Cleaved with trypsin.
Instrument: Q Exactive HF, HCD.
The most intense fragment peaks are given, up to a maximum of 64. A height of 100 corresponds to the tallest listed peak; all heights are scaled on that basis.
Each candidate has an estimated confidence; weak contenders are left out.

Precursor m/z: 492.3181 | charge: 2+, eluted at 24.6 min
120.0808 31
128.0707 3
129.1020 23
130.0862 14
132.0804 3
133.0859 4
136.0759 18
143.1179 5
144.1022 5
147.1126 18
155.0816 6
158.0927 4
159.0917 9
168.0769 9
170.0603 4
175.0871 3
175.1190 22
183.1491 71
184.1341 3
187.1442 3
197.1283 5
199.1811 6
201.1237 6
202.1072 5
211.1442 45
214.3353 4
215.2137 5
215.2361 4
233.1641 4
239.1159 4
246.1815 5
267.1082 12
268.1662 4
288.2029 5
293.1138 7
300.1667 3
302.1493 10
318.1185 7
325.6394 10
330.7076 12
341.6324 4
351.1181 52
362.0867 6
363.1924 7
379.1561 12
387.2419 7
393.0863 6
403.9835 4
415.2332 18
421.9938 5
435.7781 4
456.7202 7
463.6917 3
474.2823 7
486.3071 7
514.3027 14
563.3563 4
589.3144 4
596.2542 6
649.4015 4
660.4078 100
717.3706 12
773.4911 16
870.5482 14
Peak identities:
147.1126	y1 +K
246.1815	y2 +V
563.3563	y5 +GFL
660.4078	y6 +P
330.7076	y6++
773.4911	y7 +L
870.5482	y8 +P
435.7781	y8++
211.1442	b2 +IP
129.1020	y1-H2O
130.0862	y1-NH3
183.1491	a2
155.0816	internal-PG
268.1662	internal-LPG
302.1493	internal-PGF
415.2332	internal-LPGF
514.3027	internal-PGFLV
120.0808	immonium F
Hits: {"IPLPGFLVK": "99%"}
Chemical formula: C50H82N10O10
Precursor mass error: +0.1 ppm
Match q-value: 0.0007
Order not fixed by the main ion series: G5-L7